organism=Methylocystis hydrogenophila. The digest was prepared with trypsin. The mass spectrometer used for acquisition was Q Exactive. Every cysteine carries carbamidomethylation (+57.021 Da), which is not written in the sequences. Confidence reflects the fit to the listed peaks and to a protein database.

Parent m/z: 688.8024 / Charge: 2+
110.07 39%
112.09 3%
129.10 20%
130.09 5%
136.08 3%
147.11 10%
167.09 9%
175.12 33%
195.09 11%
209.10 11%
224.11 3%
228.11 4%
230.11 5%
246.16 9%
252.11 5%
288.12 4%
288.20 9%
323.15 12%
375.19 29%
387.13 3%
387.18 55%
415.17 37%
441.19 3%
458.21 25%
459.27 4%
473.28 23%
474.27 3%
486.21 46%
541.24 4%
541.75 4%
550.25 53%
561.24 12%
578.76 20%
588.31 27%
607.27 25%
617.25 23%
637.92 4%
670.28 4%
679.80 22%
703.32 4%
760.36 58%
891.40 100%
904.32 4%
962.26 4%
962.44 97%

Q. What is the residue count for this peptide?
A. The peptide is 13 residues long.

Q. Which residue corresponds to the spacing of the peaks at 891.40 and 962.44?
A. With a residue mass of 71.04, alanine (A) matches the gap of 71.04.

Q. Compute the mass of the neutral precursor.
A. From (m/z − 1.00728) × 2 we get 1375.590 Da.

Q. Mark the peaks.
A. 175.12 = y1 +R | 246.16 = y2 +A | 473.28 = y4 +QV | 588.31 = y5 +D | 760.36 = y7 +GD | 891.40 = y8 +M | 962.44 = y9 +A | 550.25 = y10²⁺ +H | 578.76 = y11²⁺ +G | 607.27 = y12²⁺ +G | 415.17 = b4 | 486.21 = b5 +A | 617.25 = b6 +M | 904.32 = b9 +GDD | 541.24 = y10-H2O²⁺ | 387.18 = a4 | 458.21 = a5 | 679.80 = parent-H2O²⁺ | 167.09 = int. GH-CO | 195.09 = int. GH | 209.10 = int. HA | 252.11 = int. GGH | 323.15 = int. GGHA | 110.07 = immonium H | 112.09 = immonium R-NH3 | 136.08 = immonium Y | 541.75 = y10-H2O²⁺ isotope

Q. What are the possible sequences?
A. YGGHAMGDDQVAR (0.99)

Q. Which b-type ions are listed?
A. b4, b5, b6 and b9.

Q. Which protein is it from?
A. Acetylglutamate kinase (argB, A0A9W6GT73, Methylocystis echinoides), residues 34 to 46 (other genes whose proteins hold it: 1).

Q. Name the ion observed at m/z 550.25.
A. m/z 550.25 = y10²⁺; the last 10 residues (HAMGDDQVAR), charge 2+.